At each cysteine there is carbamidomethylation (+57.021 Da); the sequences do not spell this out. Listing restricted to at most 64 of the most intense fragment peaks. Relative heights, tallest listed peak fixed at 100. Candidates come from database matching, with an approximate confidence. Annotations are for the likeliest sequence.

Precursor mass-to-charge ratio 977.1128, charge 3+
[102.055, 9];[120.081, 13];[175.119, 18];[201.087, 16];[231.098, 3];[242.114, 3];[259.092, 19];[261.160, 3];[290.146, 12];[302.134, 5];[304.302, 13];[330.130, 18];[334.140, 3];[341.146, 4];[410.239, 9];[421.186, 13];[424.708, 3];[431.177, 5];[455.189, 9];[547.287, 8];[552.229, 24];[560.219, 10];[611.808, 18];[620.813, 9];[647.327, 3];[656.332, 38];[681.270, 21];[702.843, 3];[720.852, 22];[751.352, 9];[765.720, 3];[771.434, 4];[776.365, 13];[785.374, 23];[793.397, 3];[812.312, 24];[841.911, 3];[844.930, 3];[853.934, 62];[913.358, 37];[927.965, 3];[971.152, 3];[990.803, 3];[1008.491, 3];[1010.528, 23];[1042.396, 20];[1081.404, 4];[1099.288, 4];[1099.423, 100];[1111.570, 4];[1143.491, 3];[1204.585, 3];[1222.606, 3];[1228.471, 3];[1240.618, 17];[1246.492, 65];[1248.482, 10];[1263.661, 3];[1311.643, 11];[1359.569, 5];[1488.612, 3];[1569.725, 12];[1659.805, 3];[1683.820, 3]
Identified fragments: 102.055: Imm-E | 120.081: Imm-F | 175.119: y(1) | 201.087: int. EA | 231.098: int. TE | 259.092: int. EE | 261.160: int. LF | 290.146: y(2) | 302.134: int. TEA | 330.130: int. EAE | 334.140: int. FGE | 421.186: y(3) | 431.177: int. TEAE | 552.229: y(4) | 681.270: y(5) | 812.312: y(6) | 913.358: y(7) | 1042.396: y(8) | 1081.404: y(9)-H2O | 1099.423: y(9) | 1228.471: y(10)-H2O | 1246.492: y(10) | 1359.569: y(11) | 1488.612: y(12)
Sequence: (+43.01)-QGARIQSVKTEAEELFGETMEMMDR - 90%
Molecular formula: C120H197N35O44S3
Intensity explained: 53%
Bonds covered: 12 of 24
From protein: Laminin subunit beta-3 (LAMB3, Q13751)
Residues: 1101-1125
Stretches of unproven order: Q1-E13

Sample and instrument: Sample origin: Homo sapiens. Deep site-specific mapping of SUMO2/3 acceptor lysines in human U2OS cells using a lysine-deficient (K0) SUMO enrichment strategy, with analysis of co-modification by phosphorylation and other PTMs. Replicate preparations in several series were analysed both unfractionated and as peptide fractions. The sample: strain: U2OS; material: cells; method: Q Exactive HF; fraction: F3. Fragment ions were generated by HCD.